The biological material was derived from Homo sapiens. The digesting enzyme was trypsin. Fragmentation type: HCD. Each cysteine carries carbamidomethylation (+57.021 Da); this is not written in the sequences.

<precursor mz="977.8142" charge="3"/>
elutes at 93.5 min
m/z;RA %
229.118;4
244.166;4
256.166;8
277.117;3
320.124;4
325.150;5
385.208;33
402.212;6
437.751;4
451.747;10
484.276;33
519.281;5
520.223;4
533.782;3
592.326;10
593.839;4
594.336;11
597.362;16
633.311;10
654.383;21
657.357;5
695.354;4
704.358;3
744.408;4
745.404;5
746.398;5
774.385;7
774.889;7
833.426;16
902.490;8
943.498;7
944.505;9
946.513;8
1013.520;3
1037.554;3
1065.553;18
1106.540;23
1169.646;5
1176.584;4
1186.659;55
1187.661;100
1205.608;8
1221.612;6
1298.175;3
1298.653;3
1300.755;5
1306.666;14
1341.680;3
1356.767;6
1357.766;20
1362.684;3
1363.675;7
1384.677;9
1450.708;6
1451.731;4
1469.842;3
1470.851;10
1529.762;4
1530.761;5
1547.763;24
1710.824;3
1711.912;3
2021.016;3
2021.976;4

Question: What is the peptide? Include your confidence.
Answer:
#1 (+43.01)-FEPPLFHPNVYPSGTVCLSILEEDK - 0.99

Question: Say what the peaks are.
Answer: 320.124 = b2, 520.223 = y4, 592.326 = int PPLFH, 633.311 = y5, 746.398 = y6, 774.385 = b6, 833.426 = y7, 946.513 = y8, 1106.540 = y9, 1205.608 = y10, 1221.612 = b10, 1306.666 = y11, 1362.684 = y24-NH3²⁺, 1363.675 = y12, 1384.677 = b11, 1450.708 = y13, 1529.762 = y14-H2O, 1530.761 = y14-NH3, 1547.763 = y14, 1710.824 = y15, 2021.016 = y18